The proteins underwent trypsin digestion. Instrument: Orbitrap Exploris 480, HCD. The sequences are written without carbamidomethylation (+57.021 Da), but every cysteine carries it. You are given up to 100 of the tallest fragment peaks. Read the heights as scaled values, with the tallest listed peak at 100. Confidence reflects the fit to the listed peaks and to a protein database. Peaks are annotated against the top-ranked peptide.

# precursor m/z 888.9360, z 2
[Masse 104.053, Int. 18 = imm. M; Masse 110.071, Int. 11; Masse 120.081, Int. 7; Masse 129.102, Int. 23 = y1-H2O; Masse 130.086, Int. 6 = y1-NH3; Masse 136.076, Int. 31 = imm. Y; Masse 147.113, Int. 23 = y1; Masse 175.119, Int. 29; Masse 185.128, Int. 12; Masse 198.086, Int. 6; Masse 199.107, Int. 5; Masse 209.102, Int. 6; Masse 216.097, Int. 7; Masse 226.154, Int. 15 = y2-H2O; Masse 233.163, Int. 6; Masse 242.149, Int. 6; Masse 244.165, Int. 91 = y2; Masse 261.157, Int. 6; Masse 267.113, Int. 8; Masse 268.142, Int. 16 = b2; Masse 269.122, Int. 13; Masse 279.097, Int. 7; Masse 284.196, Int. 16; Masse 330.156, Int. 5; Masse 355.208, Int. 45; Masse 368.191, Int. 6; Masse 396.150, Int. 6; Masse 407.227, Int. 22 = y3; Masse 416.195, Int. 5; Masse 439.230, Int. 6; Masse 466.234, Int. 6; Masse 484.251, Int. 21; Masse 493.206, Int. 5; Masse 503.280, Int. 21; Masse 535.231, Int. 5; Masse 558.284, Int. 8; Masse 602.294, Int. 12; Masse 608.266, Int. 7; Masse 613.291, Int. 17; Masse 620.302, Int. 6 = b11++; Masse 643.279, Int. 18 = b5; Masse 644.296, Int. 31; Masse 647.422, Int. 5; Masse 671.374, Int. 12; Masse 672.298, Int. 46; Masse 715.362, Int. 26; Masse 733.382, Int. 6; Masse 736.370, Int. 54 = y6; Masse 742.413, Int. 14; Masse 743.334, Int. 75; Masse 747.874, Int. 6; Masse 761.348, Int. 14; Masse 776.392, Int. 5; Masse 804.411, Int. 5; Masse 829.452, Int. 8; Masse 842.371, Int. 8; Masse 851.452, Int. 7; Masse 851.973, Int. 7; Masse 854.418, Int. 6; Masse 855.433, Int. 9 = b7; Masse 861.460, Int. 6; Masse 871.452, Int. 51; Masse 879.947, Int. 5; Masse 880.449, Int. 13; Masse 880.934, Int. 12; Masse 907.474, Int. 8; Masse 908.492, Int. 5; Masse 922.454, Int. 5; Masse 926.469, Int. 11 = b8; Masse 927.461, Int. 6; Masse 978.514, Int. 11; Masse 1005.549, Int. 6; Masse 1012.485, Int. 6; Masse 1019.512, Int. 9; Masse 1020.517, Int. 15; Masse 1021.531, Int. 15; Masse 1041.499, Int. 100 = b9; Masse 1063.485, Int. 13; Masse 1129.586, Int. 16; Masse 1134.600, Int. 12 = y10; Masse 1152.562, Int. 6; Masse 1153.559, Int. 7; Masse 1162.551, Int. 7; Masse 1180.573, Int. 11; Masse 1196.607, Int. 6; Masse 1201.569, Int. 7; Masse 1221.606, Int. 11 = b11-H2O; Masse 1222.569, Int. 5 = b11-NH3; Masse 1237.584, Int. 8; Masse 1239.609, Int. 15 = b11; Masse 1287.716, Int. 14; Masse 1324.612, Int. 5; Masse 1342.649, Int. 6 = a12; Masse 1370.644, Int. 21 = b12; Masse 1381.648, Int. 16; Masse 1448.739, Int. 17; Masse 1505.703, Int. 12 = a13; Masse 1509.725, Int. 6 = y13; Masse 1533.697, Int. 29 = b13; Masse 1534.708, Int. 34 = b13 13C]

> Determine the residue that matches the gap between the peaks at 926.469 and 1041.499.
Gap: 115.030 | Match: aspartate (D) | Residue mass: 115.027

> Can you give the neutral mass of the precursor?
Neutral mass: 1775.857 Da; formula: (m/z − 1.00728) × 2.

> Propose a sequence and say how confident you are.
[Gln->pyro-Glu]-QRPYDVIADPTMYPK
Posterior probability: 99%
Further peaks fit a co-eluting peptide: IAVIGSGPAGLSFAGDM[Oxidation]AK, charge 2, m/z 889.47; its peaks: b2 (185.128), b3 (284.196), y6 (608.266), y8 (842.371), y12 (1180.573), y13 (1237.584), y14 (1324.612), y15 (1381.648)